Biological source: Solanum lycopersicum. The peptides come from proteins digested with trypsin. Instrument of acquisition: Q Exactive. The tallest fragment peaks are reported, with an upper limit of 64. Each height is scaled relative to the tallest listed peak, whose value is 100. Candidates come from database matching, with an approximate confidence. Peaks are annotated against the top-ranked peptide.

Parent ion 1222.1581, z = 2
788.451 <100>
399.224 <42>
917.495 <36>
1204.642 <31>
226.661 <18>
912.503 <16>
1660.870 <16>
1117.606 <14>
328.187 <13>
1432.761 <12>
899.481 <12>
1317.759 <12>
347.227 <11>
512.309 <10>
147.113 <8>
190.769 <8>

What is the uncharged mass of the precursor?
Using (m/z − 1.00728) × 2, the mass is 2442.302 Da.

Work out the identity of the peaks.
y1 +K = 147.11, y3 +TV = 347.23, y8 = 788.45, y9 +E = 917.50, y11 +SI = 1117.61, y12 +S = 1204.64, y14 +DL = 1432.76, y16 +EV = 1660.87, b3 +DVL = 328.19, b4 +A = 399.22, b5 +L = 512.31, b9 = 912.50, y9-18 = 899.48

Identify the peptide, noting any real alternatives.
DVLALASLEVDLSSIEPGSTVTVK (prob. 0.99)

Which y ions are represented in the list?
y1, y3, y8, y9, y11, y12, y14 and y16.

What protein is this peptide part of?
Cytochrome b-c1 complex subunit Rieske, mitochondrial (LOC101257727, A0A3Q7JLM2), residues 137 to 160.

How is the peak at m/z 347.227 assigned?
The signal at m/z 347.227 is annotated y3: the last 3 residues (TVK), charge 1+.